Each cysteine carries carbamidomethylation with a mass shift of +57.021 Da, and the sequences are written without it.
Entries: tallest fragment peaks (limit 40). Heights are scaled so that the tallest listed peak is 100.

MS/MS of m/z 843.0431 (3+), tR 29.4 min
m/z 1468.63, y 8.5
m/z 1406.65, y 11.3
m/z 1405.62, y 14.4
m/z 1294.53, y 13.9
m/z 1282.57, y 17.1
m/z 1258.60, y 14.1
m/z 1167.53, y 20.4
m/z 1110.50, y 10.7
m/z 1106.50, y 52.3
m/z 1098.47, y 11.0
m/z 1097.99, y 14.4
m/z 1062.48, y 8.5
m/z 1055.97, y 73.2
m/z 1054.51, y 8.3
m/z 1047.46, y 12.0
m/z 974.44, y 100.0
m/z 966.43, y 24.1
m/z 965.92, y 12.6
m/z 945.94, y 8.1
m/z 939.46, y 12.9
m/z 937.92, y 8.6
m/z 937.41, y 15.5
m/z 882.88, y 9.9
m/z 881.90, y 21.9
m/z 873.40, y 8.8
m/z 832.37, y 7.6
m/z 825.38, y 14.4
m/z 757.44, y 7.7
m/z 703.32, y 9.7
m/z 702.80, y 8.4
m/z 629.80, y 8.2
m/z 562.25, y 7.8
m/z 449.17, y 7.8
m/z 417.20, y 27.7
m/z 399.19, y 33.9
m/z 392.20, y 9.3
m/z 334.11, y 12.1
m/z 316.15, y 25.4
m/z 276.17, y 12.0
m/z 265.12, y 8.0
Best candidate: SDITYGQNNEFGFDYLRDNMK
Conf.: 0.99
Elemental formula: C110H159N29O38S | Monoisotopic mass: 2526.1122 Da | Precursor mass error: -1.9 ppm | Matched intensity: 71% | Bonds covered: 10 of 20 | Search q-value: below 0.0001 | Protein match: Protein translocase subunit SecA (secA, Q1D1H8) | Residues: 172-192 | Observed mass: 2526.107 Da | Residues the ladder does not order: S1-I3, N8-E10, G12-F13, Y15-D18, N19-K21
Peak labels:
392.20: y3
939.46: y7
1054.51: y8
1258.60: y10
629.80: y10++
703.32: y11++
881.90: y14++
945.94: y15++
974.44: y16++
1055.97: y17++
1106.50: y18++
316.15: b3
417.20: b4
873.40: y14-NH3++
937.41: y15-NH3++
965.92: y16-NH3++
1047.46: y17-NH3++
1097.99: y18-NH3++
399.19: b4-H2O
562.25: b5-H2O
265.12: internal-TY
966.43: y16-NH3++ M+1

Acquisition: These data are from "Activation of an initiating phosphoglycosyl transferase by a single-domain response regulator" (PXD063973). Sample origin: Myxococcus xanthus DK 1622. Experimental condition: strain: DK1622 background; material: cells. The proteins were cleaved with trypsin. Peptides were fragmented with HCD and the spectra were recorded on Orbitrap Exploris 480.